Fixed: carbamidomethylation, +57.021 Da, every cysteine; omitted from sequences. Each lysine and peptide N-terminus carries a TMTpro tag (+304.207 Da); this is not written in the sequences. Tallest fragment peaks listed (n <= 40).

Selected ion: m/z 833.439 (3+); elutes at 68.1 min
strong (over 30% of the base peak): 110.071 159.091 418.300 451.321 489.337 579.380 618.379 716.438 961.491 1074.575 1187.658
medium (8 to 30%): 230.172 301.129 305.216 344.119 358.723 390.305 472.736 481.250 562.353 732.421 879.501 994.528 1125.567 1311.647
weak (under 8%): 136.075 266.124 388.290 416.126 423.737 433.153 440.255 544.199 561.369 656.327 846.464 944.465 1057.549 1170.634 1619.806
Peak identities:
| m/z | ion |
|---|---|
| 451.32 | y1 +K |
| 579.38 | y2 +Q |
| 716.44 | y3 +H |
| 358.72 | y3++ |
| 879.50 | y4 +Y |
| 440.26 | y4++ |
| 994.53 | y5 +D |
| 1125.57 | y6 +M |
| 1311.65 | y7 +W |
| 656.33 | y7++ |
| 418.30 | b1 +I |
| 489.34 | b2 +A |
| 618.38 | b3 +E |
| 732.42 | b4 +N |
| 846.46 | b5 +N |
| 961.49 | b6 +D |
| 1074.58 | b7 +L |
| 1187.66 | b8 +L |
| 1619.81 | b11 +WMD |
| 561.37 | y2-H2O |
| 562.35 | y2-NH3 |
| 944.47 | b6-NH3 |
| 1057.55 | b7-NH3 |
| 1170.63 | b8-NH3 |
| 390.31 | a1 |
| 266.12 | int(HQ) |
| 301.13 | int(YH) |
| 344.12 | int(NND) |
| 433.15 | int(WMD) |
| 110.07 | immonium H |
| 136.08 | immonium Y |
| 159.09 | immonium W |
| 305.22 | cleaved tag |
Match: IAENNDLLWMDYHQK - almost certain
Formula: C100[13C]14H174N24[15N]4O32S; Protein's organism: Homo sapiens; Measured neutral mass: 2497.295 Da; Order not fixed by the main ion series: none

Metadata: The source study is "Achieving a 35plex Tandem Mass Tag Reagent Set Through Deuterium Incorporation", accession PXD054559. Organism of origin: Homo sapiens. The sample: material: cells. Protease used: trypsin. Fragmentation was carried out by HCD.